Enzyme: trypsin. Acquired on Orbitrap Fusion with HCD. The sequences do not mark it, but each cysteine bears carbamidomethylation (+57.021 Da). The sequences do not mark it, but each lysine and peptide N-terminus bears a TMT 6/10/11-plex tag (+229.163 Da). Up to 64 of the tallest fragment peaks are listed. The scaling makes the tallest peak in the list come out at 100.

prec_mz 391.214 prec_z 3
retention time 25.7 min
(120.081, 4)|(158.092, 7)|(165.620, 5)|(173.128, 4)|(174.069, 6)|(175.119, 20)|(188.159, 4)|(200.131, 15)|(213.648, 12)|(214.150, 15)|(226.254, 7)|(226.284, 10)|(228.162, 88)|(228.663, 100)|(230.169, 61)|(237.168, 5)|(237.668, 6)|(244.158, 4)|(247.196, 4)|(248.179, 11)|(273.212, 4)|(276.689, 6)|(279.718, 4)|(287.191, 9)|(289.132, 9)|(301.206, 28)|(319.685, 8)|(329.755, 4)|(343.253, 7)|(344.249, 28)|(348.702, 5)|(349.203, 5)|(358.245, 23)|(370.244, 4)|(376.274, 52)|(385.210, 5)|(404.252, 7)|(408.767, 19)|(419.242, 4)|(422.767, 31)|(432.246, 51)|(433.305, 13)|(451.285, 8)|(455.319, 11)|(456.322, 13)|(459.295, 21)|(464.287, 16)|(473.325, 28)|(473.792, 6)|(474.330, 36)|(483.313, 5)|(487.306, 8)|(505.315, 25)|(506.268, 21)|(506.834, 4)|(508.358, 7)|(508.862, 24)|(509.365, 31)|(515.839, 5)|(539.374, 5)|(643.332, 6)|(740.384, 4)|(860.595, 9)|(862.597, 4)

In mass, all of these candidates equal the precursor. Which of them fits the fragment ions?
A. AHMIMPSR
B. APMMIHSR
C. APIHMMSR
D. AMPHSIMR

Answer: D
Matched ions (b and y): 2 for A, 3 for B, 2 for C and 6 for D.

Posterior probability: 99%
Peak identities:
158.09	y1-NH3
175.12	y1
230.17	cleaved tag
273.21	a1
289.13	y2-NH3
301.21	b1
385.21	precursor-H2O(3+)
404.25	a2
419.24	y3
432.25	b2
643.33	y5
740.38	y6